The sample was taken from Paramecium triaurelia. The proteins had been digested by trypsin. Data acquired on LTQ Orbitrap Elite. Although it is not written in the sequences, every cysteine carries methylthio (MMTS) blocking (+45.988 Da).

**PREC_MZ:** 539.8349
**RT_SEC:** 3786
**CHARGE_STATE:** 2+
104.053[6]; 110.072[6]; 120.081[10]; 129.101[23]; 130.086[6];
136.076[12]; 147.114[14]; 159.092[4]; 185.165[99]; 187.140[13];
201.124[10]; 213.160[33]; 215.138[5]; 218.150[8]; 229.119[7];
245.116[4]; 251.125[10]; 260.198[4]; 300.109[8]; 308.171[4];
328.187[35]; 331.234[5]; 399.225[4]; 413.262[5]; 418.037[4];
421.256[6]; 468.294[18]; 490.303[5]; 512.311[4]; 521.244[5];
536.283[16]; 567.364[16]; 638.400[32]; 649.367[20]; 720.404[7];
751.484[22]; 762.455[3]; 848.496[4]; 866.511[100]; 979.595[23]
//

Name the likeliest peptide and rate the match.
VLDLAVHIAK
Estimated probability: 99%

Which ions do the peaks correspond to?
y1 at 147.114, y2 at 218.150, y3 at 331.234, y4 at 468.294, y5 at 567.364, y6 at 638.400, y7 at 751.484, y8 at 866.511, y9 at 979.595, y9(2+) at 490.303, b2 at 213.160, b3 at 328.187, b5 at 512.311, y1-18 at 129.101, y1-17 at 130.086, y2-17 at 201.124, y8-18 at 848.496, a2 at 185.165, internal LD at 229.119, internal AVH at 308.171, internal DLAV at 399.225, internal LAVH at 421.256, immonium H at 110.072

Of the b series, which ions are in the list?
b2, b3 and b5.

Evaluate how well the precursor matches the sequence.
Referenced to the computed m/z of 539.8346, the error is +0.6 ppm.

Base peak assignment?
The m/z 866.511 peak is y8, meaning the last 8 residues (DLAVHIAK), charge 1+.

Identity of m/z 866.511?
You are looking at y8 at m/z 866.511, which corresponds to the last 8 residues (DLAVHIAK), charge 1+.